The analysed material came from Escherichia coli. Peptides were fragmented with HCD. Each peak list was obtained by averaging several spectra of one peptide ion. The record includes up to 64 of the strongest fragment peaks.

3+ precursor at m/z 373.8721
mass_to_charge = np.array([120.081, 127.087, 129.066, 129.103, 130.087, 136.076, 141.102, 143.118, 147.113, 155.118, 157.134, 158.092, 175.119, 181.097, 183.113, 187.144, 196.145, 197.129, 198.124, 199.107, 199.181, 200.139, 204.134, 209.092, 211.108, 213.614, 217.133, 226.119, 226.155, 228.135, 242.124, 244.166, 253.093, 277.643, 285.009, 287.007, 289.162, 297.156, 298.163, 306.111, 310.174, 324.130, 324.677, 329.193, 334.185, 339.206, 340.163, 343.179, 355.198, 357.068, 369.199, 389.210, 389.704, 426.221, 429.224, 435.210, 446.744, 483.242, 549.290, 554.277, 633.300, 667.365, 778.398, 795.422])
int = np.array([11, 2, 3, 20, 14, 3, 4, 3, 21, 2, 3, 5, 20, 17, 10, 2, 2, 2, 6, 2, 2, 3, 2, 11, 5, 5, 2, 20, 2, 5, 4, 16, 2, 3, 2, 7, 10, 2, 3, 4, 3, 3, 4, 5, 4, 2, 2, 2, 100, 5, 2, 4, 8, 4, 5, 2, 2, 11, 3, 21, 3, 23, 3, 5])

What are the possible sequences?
{"INPQLAGHGGR": "99%"}

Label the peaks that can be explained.
667.365 [y7]; 554.277 [y6]; 175.119 [y1]; 483.242 [y5]; 289.162 [y3]; 389.704 [y8-NH3++]; 795.422 [y8]; 211.108 [b2-NH3]; 228.135 [b2]; 213.614 [y4++]; 158.092 [y1-NH3]; 426.221 [y4]; 334.185 [y7++]; 242.124 [y5++]; 778.398 [y8-NH3]; 200.139 [a2]; 298.163 [y9+++]; 277.643 [y6++]; 446.744 [y9++]; 340.163 [int(NPQ)]; 339.206 [int(PQL)]